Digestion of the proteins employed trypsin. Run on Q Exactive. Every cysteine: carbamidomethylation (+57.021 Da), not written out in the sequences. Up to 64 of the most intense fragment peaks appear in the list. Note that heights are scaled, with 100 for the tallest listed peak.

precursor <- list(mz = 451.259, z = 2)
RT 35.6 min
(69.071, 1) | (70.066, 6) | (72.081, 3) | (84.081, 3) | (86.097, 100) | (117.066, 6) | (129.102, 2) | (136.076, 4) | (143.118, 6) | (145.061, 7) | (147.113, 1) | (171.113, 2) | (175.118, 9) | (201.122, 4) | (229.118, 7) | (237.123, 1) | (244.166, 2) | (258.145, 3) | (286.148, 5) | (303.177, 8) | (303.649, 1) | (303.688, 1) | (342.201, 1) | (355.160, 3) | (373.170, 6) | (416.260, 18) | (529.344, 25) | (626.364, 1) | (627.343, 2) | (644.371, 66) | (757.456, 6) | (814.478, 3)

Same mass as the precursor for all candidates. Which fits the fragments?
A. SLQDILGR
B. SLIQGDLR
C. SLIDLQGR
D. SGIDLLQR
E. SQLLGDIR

D - SGIDLLQR.

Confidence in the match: 0.99
Annotated peaks:
86.097  imm(L/I)
644.371  y5
529.344  y4
416.260  y3
175.118  y1
303.177  y2
229.118  int ID
145.061  b2
757.456  y6
373.170  b4
117.066  a2
143.118  int GI-CO
286.148  y2-NH3
201.122  int ID-CO
258.145  b3
814.478  y7
355.160  b4-H2O
627.343  y5-NH3
171.113  int GI
342.201  int IDL
626.364  y5-H2O